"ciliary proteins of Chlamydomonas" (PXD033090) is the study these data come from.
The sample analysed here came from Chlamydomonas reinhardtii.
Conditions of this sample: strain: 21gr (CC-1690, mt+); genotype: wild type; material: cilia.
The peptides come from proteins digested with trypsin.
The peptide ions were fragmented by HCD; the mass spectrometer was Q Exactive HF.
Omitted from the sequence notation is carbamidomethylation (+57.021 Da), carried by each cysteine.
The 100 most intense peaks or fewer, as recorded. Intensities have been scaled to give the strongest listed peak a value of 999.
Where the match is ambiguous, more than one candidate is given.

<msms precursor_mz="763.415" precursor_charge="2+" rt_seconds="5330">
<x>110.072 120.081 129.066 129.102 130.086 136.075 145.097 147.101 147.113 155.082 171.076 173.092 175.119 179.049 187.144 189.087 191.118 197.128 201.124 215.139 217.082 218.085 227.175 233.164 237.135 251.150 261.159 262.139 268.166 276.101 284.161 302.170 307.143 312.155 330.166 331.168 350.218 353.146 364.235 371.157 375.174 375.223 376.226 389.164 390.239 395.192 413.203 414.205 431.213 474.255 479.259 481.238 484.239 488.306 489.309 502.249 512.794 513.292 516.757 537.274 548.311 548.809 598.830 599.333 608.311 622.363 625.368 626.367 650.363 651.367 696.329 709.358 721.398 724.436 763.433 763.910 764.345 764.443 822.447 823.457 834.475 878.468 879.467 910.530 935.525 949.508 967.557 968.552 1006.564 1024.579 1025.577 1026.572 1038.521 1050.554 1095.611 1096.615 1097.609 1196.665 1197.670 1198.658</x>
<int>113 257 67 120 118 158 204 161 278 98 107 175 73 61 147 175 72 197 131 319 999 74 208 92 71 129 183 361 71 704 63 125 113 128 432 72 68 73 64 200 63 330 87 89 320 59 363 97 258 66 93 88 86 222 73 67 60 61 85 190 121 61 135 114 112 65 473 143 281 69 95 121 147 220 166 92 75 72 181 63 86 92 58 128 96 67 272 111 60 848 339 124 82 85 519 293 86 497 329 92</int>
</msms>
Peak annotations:
110.072 → imm H
129.066 → AG internal
129.102 → y1-H2O
130.086 → y1-NH3
145.097 → TA-CO internal
147.113 → y1
155.082 → TA-H2O internal
173.092 → TA internal
187.144 → IT-CO internal
189.087 → a2
197.128 → IT-H2O internal
215.139 → IT internal
217.082 → b2
218.085 → b2 iso1
227.175 → II internal
237.135 → VH internal
251.150 → HI internal
262.139 → y2
302.170 → a3
312.155 → b3-H2O
330.166 → b3
331.168 → b3 iso1
350.218 → VHI internal
364.235 → HII internal
375.223 → y3
376.226 → y3 iso1
413.203 → b4-H2O
414.205 → b4-H2O iso1
431.213 → b4
474.255 → a5
479.259 → HIID internal
484.239 → b5-H2O
488.306 → y4
489.309 → y4 iso1
502.249 → b5
512.794 → y10(2+)
513.292 → y10(2+) iso1
548.311 → y11(2+)
548.809 → y11(2+) iso1
598.830 → y12(2+)
599.333 → y12(2+) iso1
625.368 → y5
626.367 → y5 iso1
724.436 → y6
910.530 → y8
967.557 → y9
968.552 → y9 iso1
1006.564 → y10-H2O
1024.579 → y10
1025.577 → y10 iso1
1026.572 → y10 iso2
1038.521 → b11
1095.611 → y11
1096.615 → y11 iso1
1097.609 → y11 iso2
1196.665 → y12
1197.670 → y12 iso1
Call: TDITAGGSVVHIIDK (0.99)
Mods: none
Elemental formula: C66H112N18O23
Calculated monoisotopic mass: 1524.8148 Da
Explained intensity: 68%
Bonds covered: 12 of 14
Protein: FAS1 domain-containing protein (CHLRE_12g492600v5, A8JDR9)
Residues: 151-165
Precursor neutral mass: 1524.815 Da
Order taken from the database: T1-D2, S8-V9